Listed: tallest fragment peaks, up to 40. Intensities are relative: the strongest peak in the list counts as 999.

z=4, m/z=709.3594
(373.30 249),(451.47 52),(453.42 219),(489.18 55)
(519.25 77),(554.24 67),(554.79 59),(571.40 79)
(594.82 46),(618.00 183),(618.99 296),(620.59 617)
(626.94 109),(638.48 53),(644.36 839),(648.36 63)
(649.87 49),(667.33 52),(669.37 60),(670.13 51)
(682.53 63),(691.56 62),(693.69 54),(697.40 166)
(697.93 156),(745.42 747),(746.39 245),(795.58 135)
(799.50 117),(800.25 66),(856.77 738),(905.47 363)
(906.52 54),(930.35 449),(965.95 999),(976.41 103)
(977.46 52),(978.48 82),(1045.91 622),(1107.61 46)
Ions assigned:
373.30	y7^2
453.42	y8^2
519.25	y5
648.36	y6
669.37	b9^2
697.40	y18^3
745.42	y7
799.50	b11^2
856.77	b12^2
905.47	y8
906.52	y8 iso1
930.35	b13^2
965.95	b14^2
976.41	y9
977.46	y9 iso1
1045.91	b15^2
Proposed sequence: [TMTpro]-EQSPLLHLDLFNFAC[Carbamidomethyl]PEAEGSR
Certainty: probable
Chemical formula: C119[13C]7H193N31[15N]2O39S | Error: +1.9 ppm | Cleavages seen: 9 of 21 | Measured neutral mass: 2833.408 Da | Stretches of unproven order: E1-P4, L5-D9, L10-F11, A18-R22

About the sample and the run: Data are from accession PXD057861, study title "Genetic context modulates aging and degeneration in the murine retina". The biological material was derived from Mus musculus. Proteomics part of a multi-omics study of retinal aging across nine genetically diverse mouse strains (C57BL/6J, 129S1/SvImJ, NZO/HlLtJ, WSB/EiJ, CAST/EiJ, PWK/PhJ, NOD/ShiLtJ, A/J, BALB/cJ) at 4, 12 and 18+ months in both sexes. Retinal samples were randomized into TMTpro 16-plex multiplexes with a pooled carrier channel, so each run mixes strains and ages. Sample details: material: retina; mixed conditions: nine mouse strains at 4, 12 and 18 months, both sexes, plus pooled carrier channel. Proteins were cut into peptides with trypsin. Mass spectrometer: Orbitrap Eclipse. Fragmentation method: CID. The fragment scans are low resolution (about ±0.5 m/z).